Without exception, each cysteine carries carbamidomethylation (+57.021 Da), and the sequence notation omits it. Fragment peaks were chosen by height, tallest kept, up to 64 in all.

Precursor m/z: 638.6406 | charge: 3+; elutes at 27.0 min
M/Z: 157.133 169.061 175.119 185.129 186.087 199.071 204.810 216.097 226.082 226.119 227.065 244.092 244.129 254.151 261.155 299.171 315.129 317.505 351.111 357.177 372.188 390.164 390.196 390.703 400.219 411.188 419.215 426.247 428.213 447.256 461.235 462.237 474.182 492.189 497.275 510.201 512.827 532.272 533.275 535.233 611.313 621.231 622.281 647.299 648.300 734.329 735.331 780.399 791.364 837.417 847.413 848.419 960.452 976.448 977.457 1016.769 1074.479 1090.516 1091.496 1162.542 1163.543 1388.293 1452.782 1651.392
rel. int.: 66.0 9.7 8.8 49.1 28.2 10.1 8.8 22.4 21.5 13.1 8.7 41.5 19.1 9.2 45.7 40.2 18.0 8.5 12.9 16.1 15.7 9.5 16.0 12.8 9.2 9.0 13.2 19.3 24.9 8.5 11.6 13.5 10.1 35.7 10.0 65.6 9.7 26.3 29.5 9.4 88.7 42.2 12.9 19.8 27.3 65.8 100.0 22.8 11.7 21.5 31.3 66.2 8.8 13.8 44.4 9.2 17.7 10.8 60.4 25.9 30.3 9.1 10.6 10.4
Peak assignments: 175.12 is y1 +R; 426.25 is y4 +PGP; 780.40 is y8; 390.70 is y8^2+; 837.42 is y9 +G; 419.22 is y9^2+; 186.09 is b2 +GQ; 847.41 is b10; 976.45 is b11 +E; 169.06 is b2-17
Possible peptides:
1. GQPGPQGPAGETGPAGEPGPR 0.90
Elemental formula: C80H124N26O29 | Backbone bonds with an ion: 7 of 20 | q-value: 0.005 | Observed mass: 1912.900 Da | Termini: one end was not made by the enzyme | Stretches of unproven order: G1-Q2, P3-G10, P14-E17, P18-P20

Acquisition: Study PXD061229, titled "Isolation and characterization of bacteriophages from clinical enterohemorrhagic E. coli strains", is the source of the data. The proteins had been digested by trypsin. Tandem mass spectra were obtained on Orbitrap Fusion Lumos by means of HCD fragmentation.